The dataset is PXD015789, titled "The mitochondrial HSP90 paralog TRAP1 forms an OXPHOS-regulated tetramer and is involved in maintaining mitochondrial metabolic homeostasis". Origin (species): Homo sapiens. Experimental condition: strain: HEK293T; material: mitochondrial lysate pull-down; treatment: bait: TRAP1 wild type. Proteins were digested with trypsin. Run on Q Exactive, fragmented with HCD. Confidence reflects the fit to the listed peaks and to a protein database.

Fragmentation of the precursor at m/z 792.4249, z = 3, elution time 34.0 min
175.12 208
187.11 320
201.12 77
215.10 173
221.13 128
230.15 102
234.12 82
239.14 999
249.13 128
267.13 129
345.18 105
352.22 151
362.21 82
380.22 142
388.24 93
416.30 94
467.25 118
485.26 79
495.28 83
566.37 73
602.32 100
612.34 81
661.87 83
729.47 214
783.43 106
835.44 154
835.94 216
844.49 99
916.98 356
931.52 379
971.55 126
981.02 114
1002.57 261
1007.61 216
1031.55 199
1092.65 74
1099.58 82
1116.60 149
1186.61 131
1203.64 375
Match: DVVTKYSNFVSFPLYLNGRR
Conf.: 0.90
Mods: none
Calculated monoisotopic mass: 2374.2434 Da
Mass error: +4.0 ppm
Share of listed intensity explained: 31%
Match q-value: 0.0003
Peak identities:
175.12 → y1
388.24 → y3
835.44 → y14²⁺
916.98 → y15²⁺
981.02 → y16²⁺
1031.55 → y17²⁺
215.10 → b2
485.26 → y4-NH3
971.55 → y8-NH3
345.18 → b6-NH3²⁺
187.11 → a2
835.94 → y14²⁺+i